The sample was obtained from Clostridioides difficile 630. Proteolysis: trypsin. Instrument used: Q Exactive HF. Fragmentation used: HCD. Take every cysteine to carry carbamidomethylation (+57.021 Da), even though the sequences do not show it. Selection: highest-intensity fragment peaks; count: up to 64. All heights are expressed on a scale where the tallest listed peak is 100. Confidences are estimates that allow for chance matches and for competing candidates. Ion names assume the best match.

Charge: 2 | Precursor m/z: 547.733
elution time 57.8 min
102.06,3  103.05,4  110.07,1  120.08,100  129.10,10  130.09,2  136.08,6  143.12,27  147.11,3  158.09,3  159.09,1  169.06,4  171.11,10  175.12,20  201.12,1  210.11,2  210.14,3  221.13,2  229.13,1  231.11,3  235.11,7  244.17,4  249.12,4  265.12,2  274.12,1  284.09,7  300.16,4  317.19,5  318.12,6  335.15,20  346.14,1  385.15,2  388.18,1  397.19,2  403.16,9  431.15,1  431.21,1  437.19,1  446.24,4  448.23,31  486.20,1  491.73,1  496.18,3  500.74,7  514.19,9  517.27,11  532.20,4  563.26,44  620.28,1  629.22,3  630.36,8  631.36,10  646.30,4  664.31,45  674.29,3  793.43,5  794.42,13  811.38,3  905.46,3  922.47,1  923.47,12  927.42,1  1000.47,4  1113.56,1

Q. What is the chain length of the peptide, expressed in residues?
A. Number of residues: 9.

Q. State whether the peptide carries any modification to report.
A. The answer is yes: cyclisation to pyroglutamate on the N-terminus.

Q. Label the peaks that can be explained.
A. y1 +R 175.12; y2 +C 335.15; y3 +L 448.23; y4 +D 563.26; y5 +T 664.31; y6 +F 811.38; b2 +(-17.03)-QG 169.06; b3 +D 284.09; b4 +F 431.15; b5 +T 532.20; y1-NH3 158.09; y2-NH3 318.12; y5-H2O 646.30; y6-H2O(2+) 397.19; b5-H2O 514.19; b6-H2O 629.22; a4 403.16; FT-CO internal 221.13; FT-H2O internal 231.11; FT internal 249.12; LC internal 274.12; imm. F 120.08

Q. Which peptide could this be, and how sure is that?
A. (-17.03)-QGDFTDLCR
Est. probability: 99%
Apparently also in the isolation window: GIEYLAEAAR (2+), giving b2 171.11; b3 300.16; y3 317.19; y4 446.24; y5 517.27; y6 630.36; y7 793.43